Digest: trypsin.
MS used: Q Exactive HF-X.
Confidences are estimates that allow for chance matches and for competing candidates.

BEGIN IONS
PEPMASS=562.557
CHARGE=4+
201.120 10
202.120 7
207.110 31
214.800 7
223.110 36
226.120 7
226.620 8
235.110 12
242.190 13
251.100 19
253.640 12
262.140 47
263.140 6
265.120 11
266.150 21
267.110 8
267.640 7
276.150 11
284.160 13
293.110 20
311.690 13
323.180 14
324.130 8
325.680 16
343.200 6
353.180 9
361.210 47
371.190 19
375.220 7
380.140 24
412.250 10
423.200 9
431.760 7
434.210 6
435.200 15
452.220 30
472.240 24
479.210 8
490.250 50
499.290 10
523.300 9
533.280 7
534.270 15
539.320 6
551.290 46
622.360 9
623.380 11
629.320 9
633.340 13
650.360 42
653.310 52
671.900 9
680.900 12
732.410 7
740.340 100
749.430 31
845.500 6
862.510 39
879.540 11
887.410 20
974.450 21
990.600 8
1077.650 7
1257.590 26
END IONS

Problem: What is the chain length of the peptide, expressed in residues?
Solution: Its length is 20 residues.

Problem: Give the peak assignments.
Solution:
262.14	y2
361.21	y3
490.25	y4
653.31	y5
740.34	y6
887.41	y7
974.45	y8
1257.59	y11
533.28	y14+++
323.18	b3
452.22	b4
226.62	b4++
551.29	b5
276.15	b5++
650.36	b6
325.68	b6++
749.43	b7
375.22	b7++
862.51	b8
431.76	b8++
990.60	b9
680.90	b13++
343.20	y3-H2O
472.24	y4-H2O
479.21	y8-NH3++
434.21	b4-H2O
435.20	b4-NH3
534.27	b5-NH3
267.64	b5-NH3++
633.34	b6-NH3
732.41	b7-NH3
845.50	b8-NH3
671.90	b13-H2O++
523.30	a5
622.36	a6
251.10	int(SY)
266.15	int(PSV-H2O)
267.11	int(HE)
284.16	int(PSV)
293.11	int(YE)
324.13	int(GHE)
371.19	int(PSVS)
423.20	int(GHEV)

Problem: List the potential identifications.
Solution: KGHEVVVLKPSVSFSYEVDK
Estimated confidence: 99%

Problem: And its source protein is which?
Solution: UDP-glucuronosyltransferase (Ugt2b34l1, F1LTB8), residues 49 to 68.